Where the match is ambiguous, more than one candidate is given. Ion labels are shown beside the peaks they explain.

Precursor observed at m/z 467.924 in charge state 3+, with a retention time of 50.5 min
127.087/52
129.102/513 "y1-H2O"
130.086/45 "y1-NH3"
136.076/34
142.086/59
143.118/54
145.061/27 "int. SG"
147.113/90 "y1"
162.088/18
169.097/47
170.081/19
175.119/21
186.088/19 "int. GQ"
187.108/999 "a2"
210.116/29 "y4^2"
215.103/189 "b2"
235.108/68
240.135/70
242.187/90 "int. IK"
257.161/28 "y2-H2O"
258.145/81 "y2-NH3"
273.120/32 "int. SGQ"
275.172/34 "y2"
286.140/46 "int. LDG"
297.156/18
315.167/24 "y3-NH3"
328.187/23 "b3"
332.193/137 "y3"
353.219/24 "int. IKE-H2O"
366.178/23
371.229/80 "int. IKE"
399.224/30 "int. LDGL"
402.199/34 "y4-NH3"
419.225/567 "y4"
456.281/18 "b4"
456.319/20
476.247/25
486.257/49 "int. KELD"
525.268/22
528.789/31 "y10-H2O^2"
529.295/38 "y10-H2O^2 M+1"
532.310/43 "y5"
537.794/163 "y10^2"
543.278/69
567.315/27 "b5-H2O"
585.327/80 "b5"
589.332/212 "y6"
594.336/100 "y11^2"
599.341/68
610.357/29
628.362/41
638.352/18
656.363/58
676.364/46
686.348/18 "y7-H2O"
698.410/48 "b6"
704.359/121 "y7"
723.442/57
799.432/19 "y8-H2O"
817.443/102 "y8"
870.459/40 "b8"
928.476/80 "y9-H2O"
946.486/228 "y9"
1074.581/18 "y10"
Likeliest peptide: DVIKELDGLSGQK
Confidence: 0.99
Other contenders: none
Molecular formula: C60H104N16O22
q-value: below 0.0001
Taxon: Sulfurospirillum multivorans
Neutral mass: 1400.750 Da

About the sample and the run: Species listed for the study: Sulfurospirillum multivorans and Sulfurospirillum cavolei NBRC 109482. Proteolytic enzyme: trypsin. Fragment spectra were generated by HCD and measured on Orbitrap Fusion.